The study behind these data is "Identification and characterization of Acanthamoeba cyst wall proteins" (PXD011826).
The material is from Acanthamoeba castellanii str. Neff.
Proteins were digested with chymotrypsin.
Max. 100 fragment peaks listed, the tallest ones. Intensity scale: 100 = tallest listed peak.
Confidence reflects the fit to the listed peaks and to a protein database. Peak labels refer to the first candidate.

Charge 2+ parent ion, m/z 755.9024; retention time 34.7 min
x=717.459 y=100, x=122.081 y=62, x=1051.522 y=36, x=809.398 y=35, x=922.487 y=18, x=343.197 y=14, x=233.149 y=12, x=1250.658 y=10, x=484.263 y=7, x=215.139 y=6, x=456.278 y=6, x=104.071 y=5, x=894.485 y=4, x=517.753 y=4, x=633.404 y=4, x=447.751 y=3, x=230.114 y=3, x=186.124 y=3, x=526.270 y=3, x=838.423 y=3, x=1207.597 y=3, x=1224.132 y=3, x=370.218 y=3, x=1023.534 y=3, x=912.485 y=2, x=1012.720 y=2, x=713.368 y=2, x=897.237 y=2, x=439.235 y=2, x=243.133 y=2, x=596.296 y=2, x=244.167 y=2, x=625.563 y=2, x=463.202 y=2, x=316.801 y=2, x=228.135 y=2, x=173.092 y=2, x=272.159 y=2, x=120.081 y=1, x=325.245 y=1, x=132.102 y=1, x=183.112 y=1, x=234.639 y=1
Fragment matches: {"b10": 1051.522, "b8": 809.398, "b9": 922.487, "y4-18": 343.197, "y2": 233.149, "b4": 484.263, "y2-18": 215.139, "a9": 894.485, "b10-17(2+)": 517.753, "int GAT": 230.114, "a2": 186.124, "b10(2+)": 526.270, "b12": 1207.597, "b3": 370.218, "a10": 1023.534, "y10-18": 912.485, "int VGA": 228.135, "y1": 132.102}
Candidate peptides:
1. NVRNPGGNIEVGATL [0.98]
Molecular formula: C63H107N21O22; Bonds covered: 8 of 14; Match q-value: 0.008; From protein: Carbohydrate binding domain cbm49 protein (ACA1_245650, L8GK98); Location: 243-257; Species: Acanthamoeba castellanii; Measured neutral mass: 1509.790 Da; Residues the ladder does not order: N1-R3, P5-N8, V11-G12